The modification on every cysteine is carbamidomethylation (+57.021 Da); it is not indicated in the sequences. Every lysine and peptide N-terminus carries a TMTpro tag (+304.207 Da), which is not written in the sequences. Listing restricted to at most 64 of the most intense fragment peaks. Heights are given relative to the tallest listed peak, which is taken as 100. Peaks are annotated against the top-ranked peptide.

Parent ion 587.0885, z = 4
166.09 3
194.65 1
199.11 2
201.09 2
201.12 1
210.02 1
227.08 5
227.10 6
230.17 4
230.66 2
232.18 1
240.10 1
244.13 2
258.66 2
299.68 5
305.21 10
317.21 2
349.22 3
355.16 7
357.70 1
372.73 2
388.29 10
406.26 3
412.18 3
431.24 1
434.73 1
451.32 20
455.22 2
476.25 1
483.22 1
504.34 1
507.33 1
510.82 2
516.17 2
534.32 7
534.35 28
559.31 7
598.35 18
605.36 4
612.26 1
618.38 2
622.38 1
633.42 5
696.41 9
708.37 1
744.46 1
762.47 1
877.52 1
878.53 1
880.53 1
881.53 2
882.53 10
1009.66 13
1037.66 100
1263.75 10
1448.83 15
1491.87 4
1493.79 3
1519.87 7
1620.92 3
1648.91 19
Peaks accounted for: 451.32 y(1) | 598.35 y(2) | 299.68 y(2) 2+ | 349.22 y(3) 2+ | 406.26 b(1) | 534.32 b(2) | 605.36 b(3) | 1037.66 b(4) | 1263.75 b(6) | 696.41 b(7) 2+ | 1448.83 b(8) | 1519.87 b(9) | 1648.91 b(10) | 534.35 y(2)-CH4SO | 633.42 y(3)-CH4SO | 317.21 y(3)-CH4SO 2+ | 762.47 y(4)-CH4SO | 510.82 b(4)-NH3 2+ | 1009.66 a(4) | 1491.87 a(9) | 1620.92 a(10) | 199.11 int. PE-CO | 201.09 int. AE | 227.10 int. PE | 355.16 int. PEQ | 412.18 int. PEQG | 483.22 int. PEQGA | 504.34 int. AK | 612.26 int. PEQGAE | 305.21 cleaved tag
Likeliest peptide: TQAKPEQGAEVM(ox)K - very strong
Modified residues: oxidation on M12; Chemical formula: C83[13C]21H176N20[15N]6O31S; Calculated mass: 2344.3242 Da; Error: +0.3 ppm; Cleavages seen: 11 of 12; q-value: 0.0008; Order not fixed by the main ion series: P5-E6

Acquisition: Cleaved with trypsin. Acquired on Orbitrap Exploris 480. The software merged each recognised isotope cluster into one peak at charge 1.